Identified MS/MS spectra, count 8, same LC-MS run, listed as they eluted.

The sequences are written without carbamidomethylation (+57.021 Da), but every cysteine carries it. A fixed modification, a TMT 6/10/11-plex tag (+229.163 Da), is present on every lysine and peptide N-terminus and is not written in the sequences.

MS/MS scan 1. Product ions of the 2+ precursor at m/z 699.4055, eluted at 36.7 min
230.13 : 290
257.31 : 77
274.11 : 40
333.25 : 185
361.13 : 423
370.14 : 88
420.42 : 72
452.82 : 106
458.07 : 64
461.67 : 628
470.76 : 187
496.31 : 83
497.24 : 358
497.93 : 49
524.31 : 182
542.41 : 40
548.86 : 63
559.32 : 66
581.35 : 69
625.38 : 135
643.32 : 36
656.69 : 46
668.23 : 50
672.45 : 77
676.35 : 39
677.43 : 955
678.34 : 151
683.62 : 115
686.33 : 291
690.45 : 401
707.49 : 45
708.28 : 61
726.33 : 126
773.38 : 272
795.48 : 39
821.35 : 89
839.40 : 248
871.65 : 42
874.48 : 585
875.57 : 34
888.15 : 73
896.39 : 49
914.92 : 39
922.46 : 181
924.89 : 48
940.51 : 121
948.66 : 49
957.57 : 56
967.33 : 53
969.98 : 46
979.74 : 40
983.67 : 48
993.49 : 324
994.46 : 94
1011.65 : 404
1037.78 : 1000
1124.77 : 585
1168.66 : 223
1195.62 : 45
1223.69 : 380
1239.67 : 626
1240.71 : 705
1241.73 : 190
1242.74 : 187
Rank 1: MYTTLTALVR (confident, 99%)
Modifications: only the fixed ones
Backbone bonds with an ion: 9 of 9
Observed mass: 1396.796 Da
Peak annotations:
230.13 : 290 [?]
257.31 : 77 [y2-NH3]
274.11 : 40 [y2]
333.25 : 185 [a1]
361.13 : 423 [b1]
370.14 : 88 [y3-NH3]
420.42 : 72 [?]
452.82 : 106 [?]
458.07 : 64 [?]
461.67 : 628 [?]
470.76 : 187 [?]
496.31 : 83 [a2]
497.24 : 358 [?]
497.93 : 49 [?]
524.31 : 182 [b2]
542.41 : 40 [y5-NH3]
548.86 : 63 [?]
559.32 : 66 [y5]
581.35 : 69 [?]
625.38 : 135 [b3]
643.32 : 36 [?]
656.69 : 46 [?]
668.23 : 50 [?]
672.45 : 77 [y6]
676.35 : 39 [?]
677.43 : 955 [?]
678.34 : 151 [?]
683.62 : 115 [?]
686.33 : 291 [?]
690.45 : 401 [precursor-H2O^2+]
707.49 : 45 [?]
708.28 : 61 [b4-H2O]
726.33 : 126 [b4]
773.38 : 272 [y7]
795.48 : 39 [?]
821.35 : 89 [b5-H2O]
839.40 : 248 [b5]
871.65 : 42 [?]
874.48 : 585 [y8]
875.57 : 34 [y8 M+1]
888.15 : 73 [?]
896.39 : 49 [?]
914.92 : 39 [?]
922.46 : 181 [b6-H2O]
924.89 : 48 [?]
940.51 : 121 [b6]
948.66 : 49 [?]
957.57 : 56 [?]
967.33 : 53 [?]
969.98 : 46 [?]
979.74 : 40 [?]
983.67 : 48 [?]
993.49 : 324 [b7-H2O]
994.46 : 94 [b7-H2O M+1]
1011.65 : 404 [b7]
1037.78 : 1000 [y9]
1124.77 : 585 [b8]
1168.66 : 223 [?]
1195.62 : 45 [a9]
1223.69 : 380 [b9]
1239.67 : 626 [?]
1240.71 : 705 [?]
1241.73 : 190 [?]
1242.74 : 187 [?]

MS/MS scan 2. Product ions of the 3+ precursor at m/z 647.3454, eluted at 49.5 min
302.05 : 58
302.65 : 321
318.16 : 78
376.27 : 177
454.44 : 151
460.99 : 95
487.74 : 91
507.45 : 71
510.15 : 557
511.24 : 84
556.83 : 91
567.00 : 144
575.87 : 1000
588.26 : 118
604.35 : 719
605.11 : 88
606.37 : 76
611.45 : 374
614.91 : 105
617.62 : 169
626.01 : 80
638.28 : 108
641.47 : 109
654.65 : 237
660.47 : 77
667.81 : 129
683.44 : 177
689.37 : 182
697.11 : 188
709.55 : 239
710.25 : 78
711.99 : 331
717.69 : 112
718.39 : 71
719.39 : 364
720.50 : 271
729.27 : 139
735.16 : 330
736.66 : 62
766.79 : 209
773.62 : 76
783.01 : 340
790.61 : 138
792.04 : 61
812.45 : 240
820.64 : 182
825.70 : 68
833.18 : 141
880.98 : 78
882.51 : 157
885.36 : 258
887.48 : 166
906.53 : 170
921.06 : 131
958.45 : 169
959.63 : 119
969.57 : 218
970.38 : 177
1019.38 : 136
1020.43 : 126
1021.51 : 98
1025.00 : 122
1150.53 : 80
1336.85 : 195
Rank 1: FINMNGLMADPMK (confident, 99%)
Modifications: only the fixed ones
Backbone bonds with an ion: 6 of 12
Observed mass: 1939.014 Da
Peak annotations:
302.05 : 58 [?]
302.65 : 321 [y3^2+ or b3^2+]
318.16 : 78 [?]
376.27 : 177 [y1]
454.44 : 151 [?]
460.99 : 95 [?]
487.74 : 91 [?]
507.45 : 71 [y2]
510.15 : 557 [b7^2+]
511.24 : 84 [?]
556.83 : 91 [?]
567.00 : 144 [b8-H2O^2+]
575.87 : 1000 [b8^2+]
588.26 : 118 [?]
604.35 : 719 [y3 or b3]
605.11 : 88 [?]
606.37 : 76 [?]
611.45 : 374 [b9^2+]
614.91 : 105 [?]
617.62 : 169 [?]
626.01 : 80 [?]
638.28 : 108 [?]
641.47 : 109 [precursor-H2O^3+]
654.65 : 237 [?]
660.47 : 77 [?]
667.81 : 129 [?]
683.44 : 177 [?]
689.37 : 182 [?]
697.11 : 188 [?]
709.55 : 239 [?]
710.25 : 78 [?]
711.99 : 331 [?]
717.69 : 112 [?]
718.39 : 71 [b4-NH3]
719.39 : 364 [y4]
720.50 : 271 [?]
729.27 : 139 [?]
735.16 : 330 [?]
736.66 : 62 [?]
766.79 : 209 [?]
773.62 : 76 [?]
783.01 : 340 [b12^2+]
790.61 : 138 [?]
792.04 : 61 [?]
812.45 : 240 [?]
820.64 : 182 [?]
825.70 : 68 [?]
833.18 : 141 [?]
880.98 : 78 [?]
882.51 : 157 [?]
885.36 : 258 [?]
887.48 : 166 [?]
906.53 : 170 [b6]
921.06 : 131 [?]
958.45 : 169 [?]
959.63 : 119 [?]
969.57 : 218 [?]
970.38 : 177 [?]
1019.38 : 136 [?]
1020.43 : 126 [?]
1021.51 : 98 [?]
1025.00 : 122 [?]
1150.53 : 80 [b8]
1336.85 : 195 [?]

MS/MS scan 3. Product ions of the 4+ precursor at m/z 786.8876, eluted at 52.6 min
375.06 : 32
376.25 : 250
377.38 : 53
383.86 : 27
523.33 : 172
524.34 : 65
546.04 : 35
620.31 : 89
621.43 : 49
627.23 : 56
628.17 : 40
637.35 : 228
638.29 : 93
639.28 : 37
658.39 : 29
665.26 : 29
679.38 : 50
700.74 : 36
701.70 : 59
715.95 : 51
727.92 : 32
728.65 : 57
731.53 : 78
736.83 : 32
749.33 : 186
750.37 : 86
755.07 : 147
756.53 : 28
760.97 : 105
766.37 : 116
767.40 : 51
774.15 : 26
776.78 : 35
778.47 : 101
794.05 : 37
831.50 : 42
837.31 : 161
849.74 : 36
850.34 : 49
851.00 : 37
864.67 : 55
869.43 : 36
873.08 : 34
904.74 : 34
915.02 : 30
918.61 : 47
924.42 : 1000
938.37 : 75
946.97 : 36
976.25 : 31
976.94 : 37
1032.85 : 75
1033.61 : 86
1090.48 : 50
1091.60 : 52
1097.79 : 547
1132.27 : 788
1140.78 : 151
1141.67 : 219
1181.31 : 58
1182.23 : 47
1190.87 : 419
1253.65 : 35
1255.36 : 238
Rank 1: EGLEMGDEYFANLDHIESVENFK (confident, 99%)
Modifications: only the fixed ones
Backbone bonds with an ion: 9 of 22
Observed mass: 3143.521 Da
Peak annotations:
375.06 : 32 [?]
376.25 : 250 [y1]
377.38 : 53 [y1 M+1]
383.86 : 27 [?]
523.33 : 172 [y2]
524.34 : 65 [y2 M+1]
546.04 : 35 [?]
620.31 : 89 [y3-NH3]
621.43 : 49 [?]
627.23 : 56 [?]
628.17 : 40 [?]
637.35 : 228 [y3]
638.29 : 93 [y3 M+1]
639.28 : 37 [?]
658.39 : 29 [b4]
665.26 : 29 [?]
679.38 : 50 [?]
700.74 : 36 [?]
701.70 : 59 [?]
715.95 : 51 [?]
727.92 : 32 [?]
728.65 : 57 [?]
731.53 : 78 [?]
736.83 : 32 [?]
749.33 : 186 [y4-NH3]
750.37 : 86 [y4-NH3 M+1]
755.07 : 147 [?]
756.53 : 28 [?]
760.97 : 105 [?]
766.37 : 116 [y4]
767.40 : 51 [y4 M+1]
774.15 : 26 [?]
776.78 : 35 [?]
778.47 : 101 [?]
794.05 : 37 [?]
831.50 : 42 [?]
837.31 : 161 [y12^2+]
849.74 : 36 [?]
850.34 : 49 [?]
851.00 : 37 [?]
864.67 : 55 [?]
869.43 : 36 [?]
873.08 : 34 [?]
904.74 : 34 [?]
915.02 : 30 [?]
918.61 : 47 [?]
924.42 : 1000 [?]
938.37 : 75 [?]
946.97 : 36 [?]
976.25 : 31 [?]
976.94 : 37 [?]
1032.85 : 75 [?]
1033.61 : 86 [?]
1090.48 : 50 [b8]
1091.60 : 52 [?]
1097.79 : 547 [?]
1132.27 : 788 [?]
1140.78 : 151 [b18^2+]
1141.67 : 219 [?]
1181.31 : 58 [?]
1182.23 : 47 [?]
1190.87 : 419 [?]
1253.65 : 35 [b9]
1255.36 : 238 [?]

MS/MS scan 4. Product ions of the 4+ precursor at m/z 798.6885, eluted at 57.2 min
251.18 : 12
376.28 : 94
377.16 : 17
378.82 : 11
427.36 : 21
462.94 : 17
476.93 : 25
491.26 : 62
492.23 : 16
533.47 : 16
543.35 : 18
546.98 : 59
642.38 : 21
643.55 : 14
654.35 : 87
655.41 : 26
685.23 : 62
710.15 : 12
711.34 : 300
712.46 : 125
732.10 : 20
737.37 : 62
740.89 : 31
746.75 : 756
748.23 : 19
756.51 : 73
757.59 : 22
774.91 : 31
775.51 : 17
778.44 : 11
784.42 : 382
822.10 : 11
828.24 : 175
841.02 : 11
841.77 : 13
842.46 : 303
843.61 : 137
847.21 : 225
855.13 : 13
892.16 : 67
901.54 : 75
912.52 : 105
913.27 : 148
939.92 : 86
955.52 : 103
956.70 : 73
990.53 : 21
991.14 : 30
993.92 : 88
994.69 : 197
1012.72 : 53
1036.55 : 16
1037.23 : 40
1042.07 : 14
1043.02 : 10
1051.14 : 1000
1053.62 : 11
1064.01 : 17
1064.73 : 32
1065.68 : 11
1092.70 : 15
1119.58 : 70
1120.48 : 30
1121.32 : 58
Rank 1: SLLVNPVLFPNREDYIHLMGYDK (confident, 99%)
Modifications: only the fixed ones
Backbone bonds with an ion: 12 of 22
Observed mass: 3190.725 Da
Peak annotations:
251.18 : 12 [?]
376.28 : 94 [y1]
377.16 : 17 [y1 M+1]
378.82 : 11 [?]
427.36 : 21 [?]
462.94 : 17 [?]
476.93 : 25 [?]
491.26 : 62 [y2]
492.23 : 16 [y2 M+1]
533.47 : 16 [?]
543.35 : 18 [?]
546.98 : 59 [y7^2+]
642.38 : 21 [b4]
643.55 : 14 [?]
654.35 : 87 [y3]
655.41 : 26 [y3 M+1]
685.23 : 62 [?]
710.15 : 12 [?]
711.34 : 300 [y4]
712.46 : 125 [?]
732.10 : 20 [?]
737.37 : 62 [?]
740.89 : 31 [?]
746.75 : 756 [b17^3+]
748.23 : 19 [?]
756.51 : 73 [b5]
757.59 : 22 [b5 M+1]
774.91 : 31 [?]
775.51 : 17 [?]
778.44 : 11 [?]
784.42 : 382 [b18^3+]
822.10 : 11 [?]
828.24 : 175 [b19^3+]
841.02 : 11 [?]
841.77 : 13 [?]
842.46 : 303 [y5]
843.61 : 137 [y5 M+1]
847.21 : 225 [?]
855.13 : 13 [?]
892.16 : 67 [?]
901.54 : 75 [?]
912.52 : 105 [b14^2+]
913.27 : 148 [?]
939.92 : 86 [b22^3+]
955.52 : 103 [y6]
956.70 : 73 [y6 M+1]
990.53 : 21 [y14^2+]
991.14 : 30 [?]
993.92 : 88 [b15^2+]
994.69 : 197 [?]
1012.72 : 53 [?]
1036.55 : 16 [?]
1037.23 : 40 [?]
1042.07 : 14 [?]
1043.02 : 10 [?]
1051.14 : 1000 [?]
1053.62 : 11 [?]
1064.01 : 17 [?]
1064.73 : 32 [?]
1065.68 : 11 [?]
1092.70 : 15 [?]
1119.58 : 70 [b17^2+]
1120.48 : 30 [?]
1121.32 : 58 [?]

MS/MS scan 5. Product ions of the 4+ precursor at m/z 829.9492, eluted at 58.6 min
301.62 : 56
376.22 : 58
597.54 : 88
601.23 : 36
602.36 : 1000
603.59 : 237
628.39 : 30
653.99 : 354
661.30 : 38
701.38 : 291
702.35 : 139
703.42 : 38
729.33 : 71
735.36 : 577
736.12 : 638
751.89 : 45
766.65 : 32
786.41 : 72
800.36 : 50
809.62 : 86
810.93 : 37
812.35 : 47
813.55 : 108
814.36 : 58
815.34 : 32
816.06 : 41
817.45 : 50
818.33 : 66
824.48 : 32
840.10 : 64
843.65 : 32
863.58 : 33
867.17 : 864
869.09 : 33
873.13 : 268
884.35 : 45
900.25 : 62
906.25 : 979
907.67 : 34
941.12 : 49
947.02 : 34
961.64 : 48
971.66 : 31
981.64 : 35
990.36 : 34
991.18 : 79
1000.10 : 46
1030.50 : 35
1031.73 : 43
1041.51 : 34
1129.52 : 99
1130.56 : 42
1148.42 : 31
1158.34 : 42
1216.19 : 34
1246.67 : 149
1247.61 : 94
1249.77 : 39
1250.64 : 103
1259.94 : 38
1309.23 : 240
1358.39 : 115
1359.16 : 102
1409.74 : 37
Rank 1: SLSHIDPDVLYPSLNVTSFDSVVPEK (probable, 90%)
Modifications: only the fixed ones
Backbone bonds with an ion: 9 of 25
Observed mass: 3315.768 Da
Peak annotations:
301.62 : 56 [y3^2+]
376.22 : 58 [y1]
597.54 : 88 [b9^2+]
601.23 : 36 [?]
602.36 : 1000 [y3]
603.59 : 237 [?]
628.39 : 30 [?]
653.99 : 354 [b10^2+]
661.30 : 38 [?]
701.38 : 291 [y4]
702.35 : 139 [y4 M+1]
703.42 : 38 [?]
729.33 : 71 [?]
735.36 : 577 [b11^2+]
736.12 : 638 [?]
751.89 : 45 [?]
766.65 : 32 [?]
786.41 : 72 [?]
800.36 : 50 [y5]
809.62 : 86 [?]
810.93 : 37 [?]
812.35 : 47 [?]
813.55 : 108 [?]
814.36 : 58 [?]
815.34 : 32 [?]
816.06 : 41 [?]
817.45 : 50 [?]
818.33 : 66 [?]
824.48 : 32 [?]
840.10 : 64 [?]
843.65 : 32 [?]
863.58 : 33 [?]
867.17 : 864 [y14-H2O^2+]
869.09 : 33 [?]
873.13 : 268 [?]
884.35 : 45 [?]
900.25 : 62 [?]
906.25 : 979 [?]
907.67 : 34 [?]
941.12 : 49 [b15^2+]
947.02 : 34 [?]
961.64 : 48 [?]
971.66 : 31 [?]
981.64 : 35 [?]
990.36 : 34 [?]
991.18 : 79 [?]
1000.10 : 46 [?]
1030.50 : 35 [?]
1031.73 : 43 [?]
1041.51 : 34 [?]
1129.52 : 99 [?]
1130.56 : 42 [?]
1148.42 : 31 [?]
1158.34 : 42 [b19^2+]
1216.19 : 34 [?]
1246.67 : 149 [?]
1247.61 : 94 [?]
1249.77 : 39 [?]
1250.64 : 103 [?]
1259.94 : 38 [?]
1309.23 : 240 [?]
1358.39 : 115 [b23^2+]
1359.16 : 102 [?]
1409.74 : 37 [?]

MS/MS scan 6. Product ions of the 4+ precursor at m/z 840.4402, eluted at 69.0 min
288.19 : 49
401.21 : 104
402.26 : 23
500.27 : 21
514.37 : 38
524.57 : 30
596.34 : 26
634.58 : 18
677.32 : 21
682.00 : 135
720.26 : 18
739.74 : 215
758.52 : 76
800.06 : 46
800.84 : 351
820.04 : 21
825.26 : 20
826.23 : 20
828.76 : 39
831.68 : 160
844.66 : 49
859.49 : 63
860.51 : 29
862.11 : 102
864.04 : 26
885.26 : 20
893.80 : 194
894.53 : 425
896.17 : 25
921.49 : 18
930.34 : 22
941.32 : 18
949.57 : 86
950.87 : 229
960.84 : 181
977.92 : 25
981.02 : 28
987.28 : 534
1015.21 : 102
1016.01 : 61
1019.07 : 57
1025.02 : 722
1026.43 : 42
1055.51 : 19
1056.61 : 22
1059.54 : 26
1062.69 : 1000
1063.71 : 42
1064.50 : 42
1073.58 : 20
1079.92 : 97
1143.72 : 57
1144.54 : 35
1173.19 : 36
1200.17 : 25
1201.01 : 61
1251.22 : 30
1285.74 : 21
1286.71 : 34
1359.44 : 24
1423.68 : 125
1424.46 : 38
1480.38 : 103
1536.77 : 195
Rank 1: SSRPEFDWQDPLVLEEQLTTDEILIR (confident, 99%)
Modifications: only the fixed ones
Backbone bonds with an ion: 12 of 25
Observed mass: 3357.732 Da
Peak annotations:
288.19 : 49 [y2]
401.21 : 104 [y3]
402.26 : 23 [y3 M+1]
500.27 : 21 [?]
514.37 : 38 [y4]
524.57 : 30 [?]
596.34 : 26 [?]
634.58 : 18 [?]
677.32 : 21 [?]
682.00 : 135 [b9^2+]
720.26 : 18 [?]
739.74 : 215 [b10^2+]
758.52 : 76 [y6]
800.06 : 46 [?]
800.84 : 351 [?]
820.04 : 21 [?]
825.26 : 20 [?]
826.23 : 20 [?]
828.76 : 39 [?]
831.68 : 160 [?]
844.66 : 49 [b12^2+]
859.49 : 63 [y7]
860.51 : 29 [y7 M+1]
862.11 : 102 [?]
864.04 : 26 [?]
885.26 : 20 [?]
893.80 : 194 [?]
894.53 : 425 [?]
896.17 : 25 [?]
921.49 : 18 [?]
930.34 : 22 [?]
941.32 : 18 [?]
949.57 : 86 [?]
950.87 : 229 [b14^2+]
960.84 : 181 [y8]
977.92 : 25 [?]
981.02 : 28 [?]
987.28 : 534 [?]
1015.21 : 102 [b15^2+ or y25^3+]
1016.01 : 61 [?]
1019.07 : 57 [?]
1025.02 : 722 [?]
1026.43 : 42 [?]
1055.51 : 19 [?]
1056.61 : 22 [y9-NH3]
1059.54 : 26 [?]
1062.69 : 1000 [?]
1063.71 : 42 [?]
1064.50 : 42 [?]
1073.58 : 20 [y9]
1079.92 : 97 [b16^2+]
1143.72 : 57 [b17^2+]
1144.54 : 35 [?]
1173.19 : 36 [?]
1200.17 : 25 [b18^2+]
1201.01 : 61 [?]
1251.22 : 30 [?]
1285.74 : 21 [?]
1286.71 : 34 [?]
1359.44 : 24 [?]
1423.68 : 125 [b22^2+]
1424.46 : 38 [?]
1480.38 : 103 [?]
1536.77 : 195 [b24^2+]

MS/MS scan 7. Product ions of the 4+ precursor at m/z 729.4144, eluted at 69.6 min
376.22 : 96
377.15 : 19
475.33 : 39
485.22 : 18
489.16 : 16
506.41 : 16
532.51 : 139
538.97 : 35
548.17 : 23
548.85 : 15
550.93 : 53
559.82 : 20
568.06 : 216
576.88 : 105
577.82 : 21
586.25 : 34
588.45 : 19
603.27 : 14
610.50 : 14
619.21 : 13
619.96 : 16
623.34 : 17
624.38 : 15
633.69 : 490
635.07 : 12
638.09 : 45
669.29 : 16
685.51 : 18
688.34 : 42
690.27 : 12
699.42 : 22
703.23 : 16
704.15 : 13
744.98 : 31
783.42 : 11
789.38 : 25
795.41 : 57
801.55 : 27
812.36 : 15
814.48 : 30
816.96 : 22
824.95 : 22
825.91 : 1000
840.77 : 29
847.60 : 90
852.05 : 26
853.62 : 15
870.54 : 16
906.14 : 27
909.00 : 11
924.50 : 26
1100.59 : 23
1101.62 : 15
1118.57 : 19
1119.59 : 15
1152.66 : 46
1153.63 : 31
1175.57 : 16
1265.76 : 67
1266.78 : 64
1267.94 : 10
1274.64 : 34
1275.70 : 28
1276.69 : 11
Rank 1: LPQTPLDTGIPFPPVFSTSSAGVK (probable, 90%)
Modifications: only the fixed ones
Backbone bonds with an ion: 5 of 23
Observed mass: 2913.628 Da
Peak annotations:
376.22 : 96 [y1]
377.15 : 19 [y1 M+1]
475.33 : 39 [y2]
485.22 : 18 [?]
489.16 : 16 [?]
506.41 : 16 [?]
532.51 : 139 [y3]
538.97 : 35 [?]
548.17 : 23 [?]
548.85 : 15 [?]
550.93 : 53 [?]
559.82 : 20 [?]
568.06 : 216 [b9-H2O^2+]
576.88 : 105 [b9^2+]
577.82 : 21 [?]
586.25 : 34 [?]
588.45 : 19 [?]
603.27 : 14 [?]
610.50 : 14 [?]
619.21 : 13 [?]
619.96 : 16 [?]
623.34 : 17 [?]
624.38 : 15 [?]
633.69 : 490 [b10^2+]
635.07 : 12 [?]
638.09 : 45 [?]
669.29 : 16 [?]
685.51 : 18 [?]
688.34 : 42 [?]
690.27 : 12 [?]
699.42 : 22 [?]
703.23 : 16 [?]
704.15 : 13 [?]
744.98 : 31 [?]
783.42 : 11 [?]
789.38 : 25 [?]
795.41 : 57 [?]
801.55 : 27 [?]
812.36 : 15 [?]
814.48 : 30 [?]
816.96 : 22 [?]
824.95 : 22 [?]
825.91 : 1000 [y14^2+]
840.77 : 29 [?]
847.60 : 90 [?]
852.05 : 26 [?]
853.62 : 15 [?]
870.54 : 16 [?]
906.14 : 27 [?]
909.00 : 11 [?]
924.50 : 26 [?]
1100.59 : 23 [?]
1101.62 : 15 [?]
1118.57 : 19 [?]
1119.59 : 15 [?]
1152.66 : 46 [b9]
1153.63 : 31 [b9 M+1]
1175.57 : 16 [?]
1265.76 : 67 [b10]
1266.78 : 64 [b10 M+1]
1267.94 : 10 [?]
1274.64 : 34 [?]
1275.70 : 28 [?]
1276.69 : 11 [?]

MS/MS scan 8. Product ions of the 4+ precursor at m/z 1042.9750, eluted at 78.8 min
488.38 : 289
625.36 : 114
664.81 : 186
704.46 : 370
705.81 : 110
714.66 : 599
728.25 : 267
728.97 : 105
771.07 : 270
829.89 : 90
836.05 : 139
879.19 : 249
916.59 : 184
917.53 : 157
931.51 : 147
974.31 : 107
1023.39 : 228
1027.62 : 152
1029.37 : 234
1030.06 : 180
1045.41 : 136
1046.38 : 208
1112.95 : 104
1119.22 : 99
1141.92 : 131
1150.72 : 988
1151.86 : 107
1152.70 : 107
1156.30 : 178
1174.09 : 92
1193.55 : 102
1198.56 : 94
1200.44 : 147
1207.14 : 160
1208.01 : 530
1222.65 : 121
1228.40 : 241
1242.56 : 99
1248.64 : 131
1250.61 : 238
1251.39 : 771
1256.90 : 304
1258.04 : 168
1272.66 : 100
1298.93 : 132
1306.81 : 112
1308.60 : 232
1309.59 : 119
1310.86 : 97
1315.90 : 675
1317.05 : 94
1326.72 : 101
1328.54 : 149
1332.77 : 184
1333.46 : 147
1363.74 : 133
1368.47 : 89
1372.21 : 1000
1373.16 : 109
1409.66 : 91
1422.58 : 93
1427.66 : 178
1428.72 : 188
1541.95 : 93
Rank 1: DNGPDGMEPEGVIESNWNEIVDSFDDM[Oxidation]NLSESLLR (probable, 90%)
Modifications: oxidation on M27
Backbone bonds with an ion: 12 of 34
Observed mass: 4167.871 Da
Peak annotations:
488.38 : 289 [y4]
625.36 : 114 [?]
664.81 : 186 [?]
704.46 : 370 [y6]
705.81 : 110 [?]
714.66 : 599 [?]
728.25 : 267 [?]
728.97 : 105 [?]
771.07 : 270 [?]
829.89 : 90 [?]
836.05 : 139 [?]
879.19 : 249 [y15^2+ or b15^2+]
916.59 : 184 [b7]
917.53 : 157 [?]
931.51 : 147 [y8]
974.31 : 107 [?]
1023.39 : 228 [?]
1027.62 : 152 [?]
1029.37 : 234 [?]
1030.06 : 180 [?]
1045.41 : 136 [b8]
1046.38 : 208 [?]
1112.95 : 104 [?]
1119.22 : 99 [?]
1141.92 : 131 [?]
1150.72 : 988 [b19^2+]
1151.86 : 107 [?]
1152.70 : 107 [?]
1156.30 : 178 [?]
1174.09 : 92 [?]
1193.55 : 102 [y10]
1198.56 : 94 [?]
1200.44 : 147 [?]
1207.14 : 160 [y20^2+ or b20^2+]
1208.01 : 530 [?]
1222.65 : 121 [?]
1228.40 : 241 [?]
1242.56 : 99 [?]
1248.64 : 131 [?]
1250.61 : 238 [y21^2+]
1251.39 : 771 [?]
1256.90 : 304 [b21^2+]
1258.04 : 168 [?]
1272.66 : 100 [?]
1298.93 : 132 [?]
1306.81 : 112 [?]
1308.60 : 232 [y11]
1309.59 : 119 [y11 M+1]
1310.86 : 97 [?]
1315.90 : 675 [?]
1317.05 : 94 [?]
1326.72 : 101 [?]
1328.54 : 149 [b11]
1332.77 : 184 [?]
1333.46 : 147 [?]
1363.74 : 133 [?]
1368.47 : 89 [?]
1372.21 : 1000 [?]
1373.16 : 109 [?]
1409.66 : 91 [b12-H2O]
1422.58 : 93 [?]
1427.66 : 178 [b12]
1428.72 : 188 [b12 M+1]
1541.95 : 93 [?]

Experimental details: Biological source: Homo sapiens. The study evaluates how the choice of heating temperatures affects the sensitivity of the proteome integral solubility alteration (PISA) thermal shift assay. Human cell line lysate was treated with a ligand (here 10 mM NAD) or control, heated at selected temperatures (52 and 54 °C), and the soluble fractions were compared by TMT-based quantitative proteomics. Recorded for this sample: material: cell line lysate. Proteolysis was carried out with trypsin. Acquired on Orbitrap Fusion with CID. Fragment m/z values are accurate only to about 0.5.